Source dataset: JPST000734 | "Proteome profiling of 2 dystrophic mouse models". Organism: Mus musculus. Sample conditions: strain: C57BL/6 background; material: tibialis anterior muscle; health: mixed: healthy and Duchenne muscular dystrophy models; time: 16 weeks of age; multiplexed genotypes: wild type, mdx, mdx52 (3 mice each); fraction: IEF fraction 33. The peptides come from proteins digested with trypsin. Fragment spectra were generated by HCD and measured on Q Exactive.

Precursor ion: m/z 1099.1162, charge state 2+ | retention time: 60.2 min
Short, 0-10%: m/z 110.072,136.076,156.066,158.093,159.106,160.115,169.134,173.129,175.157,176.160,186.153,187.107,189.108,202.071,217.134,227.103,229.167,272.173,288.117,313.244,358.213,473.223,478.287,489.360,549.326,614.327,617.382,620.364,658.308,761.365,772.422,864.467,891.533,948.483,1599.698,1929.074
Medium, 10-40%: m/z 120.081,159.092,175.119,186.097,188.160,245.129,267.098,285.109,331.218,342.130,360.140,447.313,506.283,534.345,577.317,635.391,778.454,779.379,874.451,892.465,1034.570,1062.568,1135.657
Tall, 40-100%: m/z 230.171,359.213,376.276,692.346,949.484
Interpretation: (tmt)-EFADSLGIPFLE(me)TSAK(tmt)
Estimated probability: 90%
Other candidates: nothing close
Modified residues: a TMT 6/10/11-plex tag on the N-terminus, methylation on E12 and a TMT 6/10/11-plex tag on K16
Chemical formula: C96[13C]8H163N19[15N]2O30
Calculated monoisotopic mass: 2196.2084 Da
Error: +4.3 ppm
Backbone bonds with an ion: 14 of 15
Species: Mus musculus
Precursor neutral mass: 2196.218 Da
Order taken from the database: P9-F10
Peak labels: whole tag (230.171), b4 (692.346), b7 (949.484), b1 (359.213), y1 (376.276), y8 (1135.657), b2 (506.283), b5 (779.379), a1 (331.218), y3 (534.345), y2 (447.313), y4 (635.391), b8 (1062.568), imm(F) (120.081), b6 (892.465), b3 (577.317), a8 (1034.570), y5 (778.454), b6-H2O (874.451), internal PF (245.129), a6 (864.467), internal IPF (358.213), a2 (478.287), internal PF-CO (217.134), b5-H2O (761.365), y6 (891.533), a3 (549.326), y4-H2O (617.382)